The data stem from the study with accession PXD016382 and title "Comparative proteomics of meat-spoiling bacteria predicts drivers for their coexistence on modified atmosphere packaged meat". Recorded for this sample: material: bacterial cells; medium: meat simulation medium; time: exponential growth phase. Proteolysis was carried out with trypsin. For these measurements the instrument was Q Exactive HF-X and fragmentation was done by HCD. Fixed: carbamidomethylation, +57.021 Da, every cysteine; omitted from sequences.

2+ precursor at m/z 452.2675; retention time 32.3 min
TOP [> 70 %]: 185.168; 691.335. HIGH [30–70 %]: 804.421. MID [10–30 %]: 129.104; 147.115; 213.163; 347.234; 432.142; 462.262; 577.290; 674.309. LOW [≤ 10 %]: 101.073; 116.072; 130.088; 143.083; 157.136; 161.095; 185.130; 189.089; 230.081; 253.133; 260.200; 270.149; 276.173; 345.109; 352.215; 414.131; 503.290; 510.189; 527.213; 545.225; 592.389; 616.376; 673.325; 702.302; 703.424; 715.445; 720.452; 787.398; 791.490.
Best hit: STVIEQVK
Certainty: 90%
PTMs: none
Monoisotopic mass: 902.5073 Da
Matched intensity: 12%
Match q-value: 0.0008
Protein: Diaminopimelate epimerase (dapF, A0A1D2LWM3)
Protein's organism: Brochothrix thermosphacta
Observed mass: 902.520 Da
Order not fixed by the main ion series: S1-T2, E5-V7
Peak assignments: {"imm. Q": 101.073, "y(1)-H2O": 129.104, "y(1)-NH3": 130.088, "y(1)": 147.115, "a(2)": 161.095, "b(2)": 189.089, "b(3)-H2O": 270.149, "y(4)": 503.290, "y(5)": 616.376, "y(6)": 715.445}
Likely also present: VLNDDSLK, charge 2, m/z 452.25; its peaks: b(2) 213.163, y(2) 260.200, y(3) 347.234, y(4) 462.262, y(5) 577.290, y(6) 691.335, y(7) 804.421